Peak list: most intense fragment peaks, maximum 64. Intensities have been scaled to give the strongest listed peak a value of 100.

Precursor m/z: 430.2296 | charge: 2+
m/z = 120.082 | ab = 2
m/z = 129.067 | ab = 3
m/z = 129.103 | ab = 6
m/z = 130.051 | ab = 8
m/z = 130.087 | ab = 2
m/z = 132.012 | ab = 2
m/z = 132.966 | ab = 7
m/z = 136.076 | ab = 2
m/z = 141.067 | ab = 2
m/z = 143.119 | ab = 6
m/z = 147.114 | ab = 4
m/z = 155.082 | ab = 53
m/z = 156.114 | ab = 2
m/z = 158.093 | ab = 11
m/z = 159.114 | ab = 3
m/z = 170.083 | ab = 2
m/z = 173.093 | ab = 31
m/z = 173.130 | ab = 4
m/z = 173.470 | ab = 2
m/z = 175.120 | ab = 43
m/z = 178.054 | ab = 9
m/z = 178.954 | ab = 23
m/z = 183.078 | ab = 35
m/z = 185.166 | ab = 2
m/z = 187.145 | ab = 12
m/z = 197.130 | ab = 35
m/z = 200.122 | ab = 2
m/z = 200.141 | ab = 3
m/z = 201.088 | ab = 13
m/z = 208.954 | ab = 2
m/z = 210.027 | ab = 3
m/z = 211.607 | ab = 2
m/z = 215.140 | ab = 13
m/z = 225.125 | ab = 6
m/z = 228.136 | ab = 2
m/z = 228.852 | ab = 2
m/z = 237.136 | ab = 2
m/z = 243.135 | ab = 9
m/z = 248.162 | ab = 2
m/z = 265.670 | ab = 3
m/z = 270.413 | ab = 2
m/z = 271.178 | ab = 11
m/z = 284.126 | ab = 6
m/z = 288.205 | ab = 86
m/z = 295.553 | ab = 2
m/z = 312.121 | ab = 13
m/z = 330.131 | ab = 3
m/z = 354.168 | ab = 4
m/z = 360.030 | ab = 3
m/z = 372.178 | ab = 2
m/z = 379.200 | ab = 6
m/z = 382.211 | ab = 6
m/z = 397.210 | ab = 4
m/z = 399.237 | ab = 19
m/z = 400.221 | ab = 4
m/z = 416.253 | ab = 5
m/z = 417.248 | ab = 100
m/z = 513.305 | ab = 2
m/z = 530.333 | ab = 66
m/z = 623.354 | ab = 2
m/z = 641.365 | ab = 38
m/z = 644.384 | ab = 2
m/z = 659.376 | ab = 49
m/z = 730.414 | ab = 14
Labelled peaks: 175.120 (y1); 288.205 (y2); 417.248 (y3); 530.333 (y4); 265.670 (y4^2+); 659.376 (y5); 730.414 (y6); 201.088 (b2); 330.131 (b3); 158.093 (y1-17); 271.178 (y2-17); 399.237 (y3-18); 400.221 (y3-17); 513.305 (y4-17); 641.365 (y5-18); 183.078 (b2-18); 312.121 (b3-18); 173.093 (a2); 215.140 (int(EI-28)); 225.125 (int(EI-18)); 243.135 (int(EI)); 354.168 (int(EIE-18)); 372.178 (int(EIE))
Best match: EAEIELR (confidence 98%)
Modifications: none | Calculated mass: 858.4447 Da | Precursor mass error: -0.1 ppm | Intensity explained: 70% | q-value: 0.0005 | Neutral mass: 858.445 Da

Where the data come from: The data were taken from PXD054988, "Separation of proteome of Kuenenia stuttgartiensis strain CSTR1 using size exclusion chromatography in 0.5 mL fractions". The sample was obtained from Candidatus Kuenenia stuttgartensis. Experimental condition: run type: fraction series; strain: CSTR1; material: cell extract; extract: size exclusion fraction F17 (0.5 mL); fraction: F17. Proteins were subjected to digestion with trypsin. MS/MS on Orbitrap Fusion, fragmentation by HCD.